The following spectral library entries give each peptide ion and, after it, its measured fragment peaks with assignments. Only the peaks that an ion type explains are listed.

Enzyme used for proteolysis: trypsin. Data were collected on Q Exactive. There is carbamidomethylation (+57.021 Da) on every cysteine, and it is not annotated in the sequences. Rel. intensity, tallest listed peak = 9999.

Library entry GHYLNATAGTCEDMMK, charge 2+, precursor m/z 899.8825
110.072	781 <Imm-H>
129.103	812 <y1-H2O>
130.087	530 <y1-NH3>
136.076	371 <Imm-Y>
147.113	1053 <y1>
167.093	1861 <a2>
195.088	9999 <b2>
249.159	345 <internal-YL-CO>
277.154	204 <internal-YL>
278.154	779 <y2>
301.130	260 <internal-HY>
330.159	194 <a3>
340.139	788 <b3-H2O>
358.151	6957 <b3>
391.198	171 <internal-YLN>
405.108	520 <internal-CED>
409.195	743 <y3>
443.241	310 <a4>
471.235	824 <b4>
524.221	578 <y4>
568.250	283 <b5-NH3>
585.278	465 <b5>
628.324	226 <a6>
639.292	188 <b6-NH3>
653.259	303 <y5>
656.318	667 <b6>
739.352	168 <b7-H2O>
757.360	206 <b7>
810.389	144 <b8-H2O>
813.295	423 <y6>
914.336	280 <y7>
971.364	1183 <y8>
1042.403	1088 <y9>
1125.442	161 <y10-H2O>
1143.448	1012 <y10>
1214.487	775 <y11>
1310.523	188 <y12-H2O>
1328.532	1141 <y12>
1441.616	760 <y13>
1604.682	544 <y14>
How sure: very strong, 99%

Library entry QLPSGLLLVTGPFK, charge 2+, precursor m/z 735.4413
120.081	933 <Imm-F>
129.103	1199 <y1-H2O>
130.086	520 <y1-NH3>
143.118	167 <internal-GL-CO>
147.113	976 <y1>
155.081	345 <internal-GP>
157.097	1244 <internal-PS-CO>
167.082	310 <internal-PS-H2O>
171.112	152 <internal-GL>
183.149	209 <internal-LP-CO>
185.092	1346 <internal-PS>
201.123	542 <internal-VT>
211.145	160 <internal-LP>
214.155	9999 <a2>
224.103	1125 <internal-PSG-H2O>
224.140	2834 <b2-H2O>
225.123	575 <b2-NH3>
242.113	1553 <internal-PSG>
242.149	1730 <b2>
258.144	188 <internal-SGL>
294.180	185 <y2>
322.176	343 <b3-NH3>
339.203	179 <b3>
355.198	1732 <internal-LPSG>
403.199	189 <internal-TGPF>
466.229	520 <b5-NH3>
468.282	1236 <internal-PSGLL>
549.303	3264 <y5>
579.313	384 <b6-NH3>
581.367	1230 <internal-PSGLLL>
648.373	1791 <y6>
761.457	2301 <y7>
874.539	2496 <y8>
987.620	402 <y9>
1044.647	1409 <y10>
1131.679	1888 <y11>
1228.730	5273 <y12>
How sure: very strong, 99%

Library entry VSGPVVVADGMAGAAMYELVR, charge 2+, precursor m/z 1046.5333
127.087	548 <internal-GP-CO>
136.076	417 <Imm-Y>
155.081	1083 <internal-GP>
169.134	3176 <internal-PV-CO>
175.119	3420 <y1>
197.129	1832 <internal-PV>
199.144	667 <internal-VV>
224.103	588 <internal-SGP-H2O>
226.119	569 <b3-H2O>
242.113	1215 <internal-SGP>
254.150	2800 <internal-GPV>
274.188	734 <y2>
296.196	2047 <internal-PVV>
313.187	3654 <a4>
323.171	3266 <b4-H2O>
341.182	4877 <b4>
353.219	1761 <internal-GPVV>
387.270	1243 <y3>
412.256	3598 <a5>
422.240	5087 <b5-H2O>
440.251	6821 <b5>
466.302	687 <internal-PVVVA>
511.326	1658 <a6>
516.315	715 <y4>
521.309	2568 <b6-H2O>
539.320	4350 <b6>
638.384	1035 <b7>
679.381	952 <y5>
810.419	1095 <y6>
952.493	985 <y8>
1009.513	4350 <y9>
1080.551	4704 <y10>
1268.614	6894 <y12>
1383.640	5063 <y13>
1436.664	258 <y14-H2O>
1454.678	9999 <y14>
1553.747	7875 <y15>
1652.810	2651 <y16>
How sure: very strong, 99%